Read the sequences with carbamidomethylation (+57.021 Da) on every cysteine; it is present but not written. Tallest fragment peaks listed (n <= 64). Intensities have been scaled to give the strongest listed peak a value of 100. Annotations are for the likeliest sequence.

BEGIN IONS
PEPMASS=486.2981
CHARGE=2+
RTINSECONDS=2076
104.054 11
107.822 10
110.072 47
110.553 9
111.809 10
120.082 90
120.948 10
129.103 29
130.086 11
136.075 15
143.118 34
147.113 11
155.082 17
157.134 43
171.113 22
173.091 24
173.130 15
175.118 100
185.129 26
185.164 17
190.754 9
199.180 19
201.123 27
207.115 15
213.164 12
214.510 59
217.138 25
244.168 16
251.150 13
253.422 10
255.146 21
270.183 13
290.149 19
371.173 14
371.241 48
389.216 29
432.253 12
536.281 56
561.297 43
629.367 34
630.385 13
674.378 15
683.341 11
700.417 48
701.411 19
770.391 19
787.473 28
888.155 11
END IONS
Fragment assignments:
| m/z | ion |
|---|---|
| 175.118 | y1 |
| 157.134 | a2 |
| 561.297 | y5 |
| 787.473 | y7 |
| 185.129 | b2 |
| 674.378 | y6 |
| 432.253 | y4 |
Proposed sequence: AILIEAVSR
Certainty: 99%
PTMs: none | Theoretical neutral mass: 970.5811 Da | Error: +0.5 ppm | Cleavages seen: 5 of 8 | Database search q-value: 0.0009 | From protein: Putative cystathionine beta-lyase (Rv2294, P9WQ83) | Protein positions: 390-398 | Neutral mass: 970.582 Da | Order not fixed by the main ion series: A1-I2, A6-S8

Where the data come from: The sample originates from Mycobacterium tuberculosis. Sample conditions: material: cells; medium: Middlebrook 7H9 with OADC; extract: whole-cell lysate, in-gel trypsin digest. Enzymatic digestion was performed using trypsin. Instrument for these spectra: Q Exactive.